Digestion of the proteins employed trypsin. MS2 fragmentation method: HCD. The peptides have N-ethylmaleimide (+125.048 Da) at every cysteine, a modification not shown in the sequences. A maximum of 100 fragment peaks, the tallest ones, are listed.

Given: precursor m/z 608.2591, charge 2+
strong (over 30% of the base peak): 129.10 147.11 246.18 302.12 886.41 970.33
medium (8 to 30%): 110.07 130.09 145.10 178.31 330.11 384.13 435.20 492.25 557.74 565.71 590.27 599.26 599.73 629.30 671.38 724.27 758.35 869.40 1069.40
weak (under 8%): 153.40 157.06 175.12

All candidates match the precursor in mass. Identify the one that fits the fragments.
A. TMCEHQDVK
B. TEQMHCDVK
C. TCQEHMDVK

C. Matched b and y ions per candidate: 5 for A, 5 for B and 11 for C.

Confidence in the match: firm, 99%
Ion assignments: 110.07 H immonium | 129.10 y1-H2O+ | 130.09 y1-NH3+ | 147.11 y1+ | 246.18 y2+ | 302.12 a2+ | 330.11 b2+ | 384.13 internal-HMD | 435.20 y7-NH3++ | 492.25 y4+ | 557.74 y8++ | 599.26 prec-H2O++ | 629.30 y5+ | 724.27 b5+ | 758.35 y6+ | 886.41 y7+ | 970.33 b7+ | 1069.40 b8+